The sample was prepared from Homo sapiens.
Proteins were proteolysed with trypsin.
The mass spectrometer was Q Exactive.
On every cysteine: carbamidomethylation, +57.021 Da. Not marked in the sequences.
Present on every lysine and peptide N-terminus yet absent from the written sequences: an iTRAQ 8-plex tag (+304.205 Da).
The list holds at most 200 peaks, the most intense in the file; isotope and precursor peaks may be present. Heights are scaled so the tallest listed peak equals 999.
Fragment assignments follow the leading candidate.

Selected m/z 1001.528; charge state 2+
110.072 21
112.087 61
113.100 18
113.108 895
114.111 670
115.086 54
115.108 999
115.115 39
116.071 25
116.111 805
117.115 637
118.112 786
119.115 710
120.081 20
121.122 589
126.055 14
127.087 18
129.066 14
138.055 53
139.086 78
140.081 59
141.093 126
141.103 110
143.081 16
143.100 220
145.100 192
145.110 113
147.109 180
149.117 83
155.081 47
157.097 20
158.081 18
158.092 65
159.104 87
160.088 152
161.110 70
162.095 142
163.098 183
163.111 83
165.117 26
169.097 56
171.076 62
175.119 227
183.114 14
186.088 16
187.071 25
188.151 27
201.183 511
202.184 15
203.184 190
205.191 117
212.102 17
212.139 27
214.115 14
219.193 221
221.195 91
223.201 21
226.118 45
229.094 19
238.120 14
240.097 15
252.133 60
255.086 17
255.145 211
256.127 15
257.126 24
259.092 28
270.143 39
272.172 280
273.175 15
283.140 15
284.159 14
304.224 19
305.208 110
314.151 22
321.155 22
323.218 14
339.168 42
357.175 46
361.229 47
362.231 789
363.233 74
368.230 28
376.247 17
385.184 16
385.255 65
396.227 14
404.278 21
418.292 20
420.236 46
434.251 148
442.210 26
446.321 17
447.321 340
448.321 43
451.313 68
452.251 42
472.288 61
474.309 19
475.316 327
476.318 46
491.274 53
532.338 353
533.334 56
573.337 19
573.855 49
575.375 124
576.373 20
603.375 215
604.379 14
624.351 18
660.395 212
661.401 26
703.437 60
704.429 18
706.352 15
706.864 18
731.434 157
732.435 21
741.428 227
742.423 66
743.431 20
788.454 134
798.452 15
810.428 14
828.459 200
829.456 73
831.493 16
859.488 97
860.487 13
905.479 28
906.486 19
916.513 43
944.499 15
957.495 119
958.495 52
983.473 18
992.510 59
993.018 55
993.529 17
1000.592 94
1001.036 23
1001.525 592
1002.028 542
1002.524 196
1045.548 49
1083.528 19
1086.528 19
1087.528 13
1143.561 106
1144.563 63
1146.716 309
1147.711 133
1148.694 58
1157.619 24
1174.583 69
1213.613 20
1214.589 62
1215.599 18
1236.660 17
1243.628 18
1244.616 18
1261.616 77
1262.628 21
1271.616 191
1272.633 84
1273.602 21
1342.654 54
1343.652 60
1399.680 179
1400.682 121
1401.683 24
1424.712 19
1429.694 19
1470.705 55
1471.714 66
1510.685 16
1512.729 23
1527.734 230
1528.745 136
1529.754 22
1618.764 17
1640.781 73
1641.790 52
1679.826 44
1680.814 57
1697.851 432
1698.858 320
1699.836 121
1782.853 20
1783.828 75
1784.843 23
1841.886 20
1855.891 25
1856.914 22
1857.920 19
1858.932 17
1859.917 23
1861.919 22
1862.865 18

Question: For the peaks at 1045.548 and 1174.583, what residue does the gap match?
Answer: The gap equals 129.035 and corresponds to glutamate (E), which has a residue mass of 129.043.

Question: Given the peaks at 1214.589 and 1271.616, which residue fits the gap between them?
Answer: Spacing 57.027 -> glycine (G), residue mass 57.021.

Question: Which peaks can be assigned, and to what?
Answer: 175.119 is y1 +R; 272.172 is y2 +P; 385.255 is y3 +L; 472.288 is y4 +S; 573.337 is y5 +T; 741.428 is y7 +PA; 828.459 is y8 +S; 957.495 is y9 +E; 1086.528 is y10 +E; 1143.561 is y11 +G; 1214.589 is y12 +A; 1271.616 is y13 +G; 1342.654 is y14 +A; 1399.680 is y15 +G; 1470.705 is y16 +A; 1527.734 is y17 +G; 362.231 is b1 +G; 475.316 is b2 +L; 532.338 is b3 +G; 603.375 is b4 +A; 660.395 is b5 +G; 731.434 is b6 +A; 788.454 is b7 +G; 859.488 is b8 +A; 916.513 is b9 +G; 1045.548 is b10 +E; 1174.583 is b11 +E; 1261.616 is b12 +S; 1429.694 is b14 +PA; 158.092 is y1-17; 255.145 is y2-17; 368.230 is y3-17; 1510.685 is y17-17; 1243.628 is b12-18; 1512.729 is b15-18; 447.321 is a2; 575.375 is a4; 703.437 is a6; 831.493 is a8; 992.510 is precursor-18(2+); 1001.525 is precursor(2+); 129.066 is GA internal; 141.103 is PA-28 internal; 169.097 is PA internal; 186.088 is GAG internal; 187.071 is GE internal; 238.120 is SPA-18 internal; 252.133 is PAT-18 internal; 256.127 is SPA internal; 257.126 is GAGA internal; 259.092 is EE internal; 270.143 is PAT internal; 357.175 is SPAT internal; 112.087 is imm R-17; 113.108 is reporter; 114.111 is reporter; 115.108 is reporter; 115.115 is reporter; 116.111 is reporter; 117.115 is reporter; 118.112 is reporter; 119.115 is reporter; 121.122 is reporter; 273.175 is y2+i; 363.233 is b1+i; 448.321 is a2+i; 476.318 is b2+i; 576.373 is a4+i; 604.379 is b4+i; 661.401 is b5+i; 732.435 is b6+i; 829.456 is y8+i; 860.487 is b8+i; 958.495 is y9+i; 993.018 is precursor-18(2+)+i; 1002.028 is precursor(2+)+i; 1002.524 is precursor(2+)+2i; 1087.528 is y10+i; 1144.563 is y11+i; 1215.599 is y12+i; 1262.628 is b12+i; 1343.652 is y14+i; 1400.682 is y15+i; 1401.683 is y15+2i; 1471.714 is y16+i; 1528.745 is y17+i; 1529.754 is y17+2i

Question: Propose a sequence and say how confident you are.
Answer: GLGAGAGAGEESPATSLPR 99%

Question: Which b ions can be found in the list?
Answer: b1, b2, b3, b4, b5, b6, b7, b8, b9, b10, b11, b12 and b14.

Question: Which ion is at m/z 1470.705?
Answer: The peak at m/z 1470.705 belongs to y16, i.e. the last 16 residues (AGAGAGEESPATSLPR), charge 1+.